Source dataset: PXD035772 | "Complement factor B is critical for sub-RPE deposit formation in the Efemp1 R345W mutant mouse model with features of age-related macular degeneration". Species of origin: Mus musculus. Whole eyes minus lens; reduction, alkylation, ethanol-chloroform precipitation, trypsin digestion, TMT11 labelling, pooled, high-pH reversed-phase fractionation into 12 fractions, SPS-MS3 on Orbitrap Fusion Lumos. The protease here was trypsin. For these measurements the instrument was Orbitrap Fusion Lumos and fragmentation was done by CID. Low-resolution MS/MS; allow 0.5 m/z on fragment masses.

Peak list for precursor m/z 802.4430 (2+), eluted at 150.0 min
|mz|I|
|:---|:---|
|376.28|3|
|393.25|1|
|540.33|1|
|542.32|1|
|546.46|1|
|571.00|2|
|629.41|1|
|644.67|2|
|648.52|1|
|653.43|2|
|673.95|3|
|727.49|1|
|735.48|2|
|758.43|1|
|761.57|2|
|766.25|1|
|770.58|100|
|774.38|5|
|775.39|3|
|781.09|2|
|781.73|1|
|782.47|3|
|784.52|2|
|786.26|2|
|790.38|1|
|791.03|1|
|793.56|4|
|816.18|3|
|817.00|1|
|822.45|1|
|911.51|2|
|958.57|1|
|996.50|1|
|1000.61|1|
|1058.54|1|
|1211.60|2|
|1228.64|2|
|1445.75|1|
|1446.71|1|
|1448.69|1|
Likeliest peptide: [+229.1629]-YFLEEM[+15.9949]GIK[+229.1629]
Est. probability: 90%
Other candidates: none
Chemical formula: C69[13C]8H120N12[15N]2O20S
Calculated mass: 1602.8733 Da
Share of listed intensity explained: 9%
Bond coverage: 4 of 8
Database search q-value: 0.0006
Source protein: Vascular cell adhesion protein 1 (Vcam1, P29533)
Location: 451-459
Neutral mass: 1602.871 Da
Explained peaks: prec-H2O²⁺ = 793.56 | y1 = 376.28 | b4 = 782.47 | b5 = 911.51 | b8 = 1228.64 | b6 = 1058.54